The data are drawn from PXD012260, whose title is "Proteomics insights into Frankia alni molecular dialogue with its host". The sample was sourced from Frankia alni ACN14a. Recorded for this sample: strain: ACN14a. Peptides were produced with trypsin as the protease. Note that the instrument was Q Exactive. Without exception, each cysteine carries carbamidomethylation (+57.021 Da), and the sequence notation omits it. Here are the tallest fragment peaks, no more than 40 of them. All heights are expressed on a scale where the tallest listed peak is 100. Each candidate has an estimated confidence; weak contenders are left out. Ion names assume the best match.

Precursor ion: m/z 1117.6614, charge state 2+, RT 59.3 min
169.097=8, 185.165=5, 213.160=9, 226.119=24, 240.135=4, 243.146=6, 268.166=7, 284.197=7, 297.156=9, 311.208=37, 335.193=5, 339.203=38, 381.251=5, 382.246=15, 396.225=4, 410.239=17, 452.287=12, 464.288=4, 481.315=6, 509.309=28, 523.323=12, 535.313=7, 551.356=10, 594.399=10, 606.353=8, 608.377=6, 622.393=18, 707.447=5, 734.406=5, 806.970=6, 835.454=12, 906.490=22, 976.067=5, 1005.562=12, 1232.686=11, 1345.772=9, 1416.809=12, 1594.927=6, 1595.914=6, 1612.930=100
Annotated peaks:
169.097 AP internal
185.165 a2
213.160 b2
226.119 PAG internal
240.135 APA internal
268.166 VAP internal
284.197 b3
297.156 APAG internal
335.193 y3
339.203 VAPA internal
381.251 b4
452.287 b5
481.315 a6
509.309 b6
535.313 y5
594.399 a7
606.353 y6
608.377 PVALNL internal
622.393 b7
734.406 y7
806.970 y16++
835.454 y8
906.490 y9
976.067 y20++
1005.562 y10
1232.686 y12
1345.772 y13
1416.809 y14
1594.927 y16-H2O
1595.914 y16-NH3
1612.930 y16
Top hit: IVAPAGIPVALNLVATQASLSTK
Confidence: confident, 99%
Mods: none
Calculated monoisotopic mass: 2233.3046 Da
Precursor error: +1.6 ppm
Explained intensity: 79%
Bonds covered: 16 of 22
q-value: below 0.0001
Taxon: Frankia alni
Order not fixed by the main ion series: I1-V2, P8-V9, N12-L13, S19-L20, S21-K23